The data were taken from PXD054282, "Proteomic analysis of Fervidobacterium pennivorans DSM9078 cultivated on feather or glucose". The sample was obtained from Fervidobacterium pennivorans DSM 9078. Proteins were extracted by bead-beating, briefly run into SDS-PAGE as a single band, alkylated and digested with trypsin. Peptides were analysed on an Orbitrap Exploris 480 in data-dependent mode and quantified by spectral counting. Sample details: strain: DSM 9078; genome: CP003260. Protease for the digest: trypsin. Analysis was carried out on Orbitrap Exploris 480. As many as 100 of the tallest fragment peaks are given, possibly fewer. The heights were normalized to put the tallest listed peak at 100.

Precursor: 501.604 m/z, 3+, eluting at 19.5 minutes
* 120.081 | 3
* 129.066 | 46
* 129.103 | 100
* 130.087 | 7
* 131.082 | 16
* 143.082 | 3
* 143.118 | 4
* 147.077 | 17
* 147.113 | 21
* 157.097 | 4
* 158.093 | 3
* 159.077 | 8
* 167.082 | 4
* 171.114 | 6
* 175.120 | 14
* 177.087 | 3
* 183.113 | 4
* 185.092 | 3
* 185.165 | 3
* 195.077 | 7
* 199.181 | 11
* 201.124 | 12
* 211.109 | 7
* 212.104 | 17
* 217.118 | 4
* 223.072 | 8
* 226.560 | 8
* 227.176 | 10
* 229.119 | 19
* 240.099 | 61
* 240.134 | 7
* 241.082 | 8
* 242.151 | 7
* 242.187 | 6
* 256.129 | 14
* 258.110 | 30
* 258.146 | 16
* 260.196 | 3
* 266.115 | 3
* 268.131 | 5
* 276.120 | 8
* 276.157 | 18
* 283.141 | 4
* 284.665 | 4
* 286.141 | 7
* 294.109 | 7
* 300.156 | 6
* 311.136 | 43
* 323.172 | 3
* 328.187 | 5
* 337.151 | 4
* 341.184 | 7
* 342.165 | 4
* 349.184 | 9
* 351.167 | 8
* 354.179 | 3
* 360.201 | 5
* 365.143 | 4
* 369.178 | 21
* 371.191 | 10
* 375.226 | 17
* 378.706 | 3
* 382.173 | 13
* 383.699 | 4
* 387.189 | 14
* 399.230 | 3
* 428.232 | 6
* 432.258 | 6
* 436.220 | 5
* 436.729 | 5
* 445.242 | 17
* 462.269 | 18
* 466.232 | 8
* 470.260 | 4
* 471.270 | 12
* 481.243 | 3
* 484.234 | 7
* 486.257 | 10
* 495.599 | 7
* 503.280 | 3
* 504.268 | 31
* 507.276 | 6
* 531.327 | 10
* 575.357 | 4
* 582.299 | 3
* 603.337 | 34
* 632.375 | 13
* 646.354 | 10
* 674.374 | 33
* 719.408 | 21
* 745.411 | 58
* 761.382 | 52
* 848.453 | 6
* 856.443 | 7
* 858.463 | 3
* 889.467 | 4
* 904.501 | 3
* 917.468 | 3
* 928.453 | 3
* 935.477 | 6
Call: REGKPSESGILSSR
Estimated confidence: 90%
Modifications: none
Explained intensity: 13%
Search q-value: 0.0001
Protein match: Polyribonucleotide nucleotidyltransferase (pnp, H9U9Z9)
Position in protein: 79-92
Annotated peaks: 158.09 -> y1-NH3; 175.12 -> y1; 284.67 -> b5++; 349.18 -> y3; 383.70 -> b7-H2O++; 436.22 -> b8++; 445.24 -> y4-NH3; 462.27 -> y4; 471.27 -> b4; 495.60 -> precursor-H2O+++; 575.36 -> y5; 632.38 -> y6; 719.41 -> y7; 848.45 -> y8; 917.47 -> y9-H2O; 928.45 -> b9; 935.48 -> y9